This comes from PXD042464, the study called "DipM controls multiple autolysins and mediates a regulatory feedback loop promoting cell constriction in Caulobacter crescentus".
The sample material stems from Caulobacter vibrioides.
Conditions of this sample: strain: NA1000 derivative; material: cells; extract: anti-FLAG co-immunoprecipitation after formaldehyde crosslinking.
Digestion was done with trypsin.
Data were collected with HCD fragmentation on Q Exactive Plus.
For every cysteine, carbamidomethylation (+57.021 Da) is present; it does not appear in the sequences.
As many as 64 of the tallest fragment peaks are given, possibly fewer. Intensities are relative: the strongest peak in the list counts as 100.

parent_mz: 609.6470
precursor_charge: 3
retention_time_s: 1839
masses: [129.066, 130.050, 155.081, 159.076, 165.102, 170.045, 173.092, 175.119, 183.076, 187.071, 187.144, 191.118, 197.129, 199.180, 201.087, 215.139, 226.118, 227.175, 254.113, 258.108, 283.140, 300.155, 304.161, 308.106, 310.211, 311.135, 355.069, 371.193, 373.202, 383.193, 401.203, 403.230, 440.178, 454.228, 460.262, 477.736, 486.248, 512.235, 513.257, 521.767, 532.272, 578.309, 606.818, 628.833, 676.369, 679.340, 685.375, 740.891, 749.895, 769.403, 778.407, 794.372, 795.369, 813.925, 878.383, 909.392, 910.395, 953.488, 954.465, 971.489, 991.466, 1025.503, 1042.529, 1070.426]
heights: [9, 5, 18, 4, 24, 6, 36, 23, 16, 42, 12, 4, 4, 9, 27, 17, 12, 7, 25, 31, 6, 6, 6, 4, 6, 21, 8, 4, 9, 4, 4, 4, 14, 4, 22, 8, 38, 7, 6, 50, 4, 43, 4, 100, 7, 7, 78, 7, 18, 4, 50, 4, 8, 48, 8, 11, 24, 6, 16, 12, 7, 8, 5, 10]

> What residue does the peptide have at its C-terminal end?
R, that is, arginine.

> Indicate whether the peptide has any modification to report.
No reportable modification.

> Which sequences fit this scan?
EAAGELTIAPEAVDRER
Reliability: 99%

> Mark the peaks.
internal-AG at 129.066 | internal-GE-CO at 159.076 | a2 at 173.092 | y1 at 175.119 | b2-H2O at 183.076 | internal-GE at 187.071 | internal-LT-CO at 187.144 | internal-LT-H2O at 197.129 | b2 at 201.087 | internal-LT at 215.139 | b3-H2O at 254.113 | internal-AGE at 258.108 | internal-GEL at 300.155 | y2 at 304.161 | b4-H2O at 311.135 | internal-AGEL at 371.193 | y6^2 at 373.202 | internal-GELT at 401.203 | b5-H2O at 440.178 | y3 at 460.262 | y8-NH3^2 at 477.736 | y8^2 at 486.248 | internal-PEAVD at 512.235 | y9-NH3^2 at 513.257 | y9^2 at 521.767 | y10^2 at 578.309 | y11^2 at 628.833 | y12-H2O^2 at 676.369 | y12^2 at 685.375 | y13-H2O^2 at 740.891 | y13^2 at 749.895 | y14-H2O^2 at 769.403 | y14^2 at 778.407 | y15^2 at 813.925 | b10 at 953.488 | y8-NH3 at 954.465 | y8 at 971.489 | y9-NH3 at 1025.503 | y9 at 1042.529
Likely co-fragmented peptide: FCDDFEVER, charge 2, m/z 608.75; its peaks: b2 at 308.106 | y3 at 403.230 | y4 at 532.272 | y5 at 679.340 | y6 at 794.372 | y7 at 909.392